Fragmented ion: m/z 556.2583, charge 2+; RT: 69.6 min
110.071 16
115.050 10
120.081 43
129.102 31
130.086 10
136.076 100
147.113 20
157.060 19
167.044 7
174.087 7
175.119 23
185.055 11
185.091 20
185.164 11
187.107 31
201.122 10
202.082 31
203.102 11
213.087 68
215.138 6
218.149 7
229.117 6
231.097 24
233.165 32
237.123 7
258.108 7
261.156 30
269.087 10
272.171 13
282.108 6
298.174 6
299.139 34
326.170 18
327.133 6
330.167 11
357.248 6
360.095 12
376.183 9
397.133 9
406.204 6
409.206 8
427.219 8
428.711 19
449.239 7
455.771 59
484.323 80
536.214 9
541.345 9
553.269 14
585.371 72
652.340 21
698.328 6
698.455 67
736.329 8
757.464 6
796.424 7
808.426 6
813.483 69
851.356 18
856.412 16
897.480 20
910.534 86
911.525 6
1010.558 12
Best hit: LFDSIC(+57.02)NN(+0.98)K
Certainty: uncertain
Runners-up: LFDSIC(+57.02)N(+0.98)NK (outside chance)
Neutral mass: 1110.502 Da
Annotated peaks (best match):
110.071 16 none
115.050 10 none
120.081 43 imm F
129.102 31 y1-H2O
130.086 10 y1-NH3
136.076 100 none
147.113 20 y1
157.060 19 none
167.044 7 none
174.087 7 none
175.119 23 none
185.055 11 none
185.091 20 none
185.164 11 none
187.107 31 none
201.122 10 none
202.082 31 none
203.102 11 none
213.087 68 none
215.138 6 none
218.149 7 none
229.117 6 none
231.097 24 none
233.165 32 a2
237.123 7 none
258.108 7 none
261.156 30 b2
269.087 10 none
272.171 13 none
282.108 6 none
298.174 6 none
299.139 34 none
326.170 18 none
327.133 6 none
330.167 11 none
357.248 6 none
360.095 12 none
376.183 9 b3
397.133 9 none
406.204 6 none
409.206 8 none
427.219 8 none
428.711 19 none
449.239 7 none
455.771 59 none
484.323 80 none
536.214 9 y4
541.345 9 none
553.269 14 none
585.371 72 none
652.340 21 none
698.328 6 none
698.455 67 none
736.329 8 b6
757.464 6 none
796.424 7 none
808.426 6 none
813.483 69 none
851.356 18 y7
856.412 16 none
897.480 20 none
910.534 86 none
911.525 6 none
1010.558 12 none

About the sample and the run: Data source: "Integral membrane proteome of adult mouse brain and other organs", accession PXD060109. Taxonomy: Mus musculus. The sample: genotype: wild type; material: intestine; extract: integral membrane fraction (carbonate-extracted); time: adult. Peptides were produced with trypsin as the protease.